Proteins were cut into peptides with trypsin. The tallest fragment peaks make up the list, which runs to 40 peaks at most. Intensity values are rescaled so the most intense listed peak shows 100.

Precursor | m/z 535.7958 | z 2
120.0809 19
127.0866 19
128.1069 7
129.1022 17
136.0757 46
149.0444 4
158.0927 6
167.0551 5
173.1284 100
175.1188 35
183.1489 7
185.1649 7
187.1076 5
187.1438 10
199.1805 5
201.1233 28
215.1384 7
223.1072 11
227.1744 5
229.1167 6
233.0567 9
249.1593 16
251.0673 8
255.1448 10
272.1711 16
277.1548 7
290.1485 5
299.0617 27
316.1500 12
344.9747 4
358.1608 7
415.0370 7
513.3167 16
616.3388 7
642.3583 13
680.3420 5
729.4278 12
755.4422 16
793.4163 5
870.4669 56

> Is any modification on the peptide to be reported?
Nope.

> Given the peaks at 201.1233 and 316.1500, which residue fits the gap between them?
Taking the difference yields 115.0267, in agreement with aspartate (D), residue mass 115.0269.

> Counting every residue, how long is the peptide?
9 residues in total.

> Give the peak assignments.
175.1188 [y1], 272.1711 [y2], 513.3167 [y4], 642.3583 [y5], 755.4422 [y6], 870.4669 [y7], 201.1233 [b2], 316.1500 [b3], 158.0927 [y1-NH3], 255.1448 [y2-NH3], 173.1284 [a2], 229.1167 [DL internal], 358.1608 [DLE internal]

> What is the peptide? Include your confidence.
TVDLELQPR (almost certain)